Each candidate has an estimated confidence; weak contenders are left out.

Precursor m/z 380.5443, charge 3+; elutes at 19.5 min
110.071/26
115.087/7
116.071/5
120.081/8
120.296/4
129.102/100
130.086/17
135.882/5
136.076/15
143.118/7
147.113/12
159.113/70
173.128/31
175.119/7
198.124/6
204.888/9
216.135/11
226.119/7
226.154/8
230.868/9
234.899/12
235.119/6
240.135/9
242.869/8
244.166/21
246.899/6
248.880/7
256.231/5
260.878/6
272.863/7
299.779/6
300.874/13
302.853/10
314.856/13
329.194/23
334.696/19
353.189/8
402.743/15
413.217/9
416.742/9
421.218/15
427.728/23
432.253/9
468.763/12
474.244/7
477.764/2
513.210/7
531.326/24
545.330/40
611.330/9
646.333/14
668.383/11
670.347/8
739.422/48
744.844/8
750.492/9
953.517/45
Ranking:
1. SVVDAHVREK (high, 99%)
Formula: C48H82N16O16; Theoretical neutral mass: 1138.6095 Da; Share of listed intensity explained: 47%; Bonds covered: 7 of 9; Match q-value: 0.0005; Source protein: E3 ubiquitin-protein ligase TRIM23 (TRIM23, P36406); Protein positions: 308-317; Protein's organism: Homo sapiens; Measured neutral mass: 1138.611 Da; Stretches of unproven order: S1-V2, R8-E9
What each peak is: 129.102 -> y1-H2O, 159.113 -> a2, 739.422 -> y6, 953.517 -> y8, 110.071 -> imm(H), 531.326 -> y4, 427.728 -> y7^2+, 334.696 -> y5^2+, 130.086 -> y1-NH3, 147.113 -> y1, 668.383 -> y5, 432.253 -> y3

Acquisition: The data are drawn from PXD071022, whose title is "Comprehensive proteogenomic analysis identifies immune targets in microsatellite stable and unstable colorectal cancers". The sample is from Homo sapiens. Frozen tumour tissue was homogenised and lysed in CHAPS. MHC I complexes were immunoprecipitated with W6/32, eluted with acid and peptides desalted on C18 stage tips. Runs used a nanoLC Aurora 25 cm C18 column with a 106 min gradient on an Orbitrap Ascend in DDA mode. Sample conditions: material: primary tumor tissue (colon); clinical group: gastrointestinal stromal tumor; extract: HLA class I peptides (W6/32 immunoprecipitation). The peptides were not produced by a protease digestion step. Recorded on Orbitrap Ascend.